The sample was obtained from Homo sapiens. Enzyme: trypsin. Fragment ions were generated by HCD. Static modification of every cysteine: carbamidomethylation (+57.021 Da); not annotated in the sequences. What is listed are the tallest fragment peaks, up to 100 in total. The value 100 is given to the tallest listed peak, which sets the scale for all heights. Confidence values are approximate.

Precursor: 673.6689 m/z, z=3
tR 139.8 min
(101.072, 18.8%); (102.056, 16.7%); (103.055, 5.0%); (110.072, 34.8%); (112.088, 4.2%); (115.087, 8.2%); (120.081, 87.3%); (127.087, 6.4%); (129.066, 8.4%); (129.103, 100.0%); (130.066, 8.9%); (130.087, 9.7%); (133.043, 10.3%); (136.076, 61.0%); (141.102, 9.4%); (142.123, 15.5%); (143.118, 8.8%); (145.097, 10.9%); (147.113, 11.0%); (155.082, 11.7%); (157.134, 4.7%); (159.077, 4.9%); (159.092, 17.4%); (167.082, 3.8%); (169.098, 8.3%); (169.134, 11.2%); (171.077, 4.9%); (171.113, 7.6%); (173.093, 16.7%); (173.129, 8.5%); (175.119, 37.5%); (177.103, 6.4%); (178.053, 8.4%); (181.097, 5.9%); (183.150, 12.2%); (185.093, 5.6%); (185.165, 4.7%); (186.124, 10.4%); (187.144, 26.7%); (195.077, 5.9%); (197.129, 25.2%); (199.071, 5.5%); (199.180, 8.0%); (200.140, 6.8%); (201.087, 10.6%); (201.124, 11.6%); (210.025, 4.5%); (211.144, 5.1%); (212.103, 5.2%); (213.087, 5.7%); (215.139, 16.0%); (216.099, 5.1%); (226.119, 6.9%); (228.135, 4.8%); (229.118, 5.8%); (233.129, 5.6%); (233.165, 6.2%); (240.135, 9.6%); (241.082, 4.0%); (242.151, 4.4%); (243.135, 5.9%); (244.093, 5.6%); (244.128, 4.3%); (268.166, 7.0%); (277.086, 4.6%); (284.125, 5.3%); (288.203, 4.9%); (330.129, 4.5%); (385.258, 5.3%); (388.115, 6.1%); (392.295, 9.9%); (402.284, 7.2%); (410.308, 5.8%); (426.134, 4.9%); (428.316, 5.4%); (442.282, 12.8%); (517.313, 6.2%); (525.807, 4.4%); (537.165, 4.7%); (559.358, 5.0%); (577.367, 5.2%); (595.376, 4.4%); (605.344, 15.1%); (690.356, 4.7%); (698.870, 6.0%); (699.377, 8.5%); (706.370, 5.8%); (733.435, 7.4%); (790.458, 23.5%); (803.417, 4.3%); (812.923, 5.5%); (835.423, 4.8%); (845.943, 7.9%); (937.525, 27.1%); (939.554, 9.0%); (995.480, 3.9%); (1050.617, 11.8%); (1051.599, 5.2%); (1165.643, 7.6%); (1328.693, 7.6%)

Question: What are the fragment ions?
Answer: 102.06 = imm. E, 112.09 = imm. R-NH3, 120.08 = imm. F, 136.08 = imm. Y, 175.12 = y1, 187.14 = a2, 197.13 = b2-H2O, 215.14 = b2, 268.17 = b3-H2O, 288.20 = y2, 330.13 = int. AEE, 385.26 = y3, 426.13 = int. M[Oxidation]YD, 442.28 = y4, 525.81 = y9++, 605.34 = y5, 733.44 = y6, 790.46 = y7, 937.53 = y8, 1050.62 = y9, 1165.64 = y10, 1328.69 = y11

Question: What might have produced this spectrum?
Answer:
- ITAEEM[Oxidation]YDIFGKYGPIR [very strong, 99%]

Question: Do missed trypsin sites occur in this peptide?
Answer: Yes, 1; the enzyme did not cut after K12.

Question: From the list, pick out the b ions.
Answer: b2.

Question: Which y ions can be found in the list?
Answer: y1, y2, y3, y4, y5, y6, y7, y8, y9, y10 and y11.

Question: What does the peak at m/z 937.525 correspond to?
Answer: m/z 937.525 = y8; the last 8 residues (FGKYGPIR), charge 1+.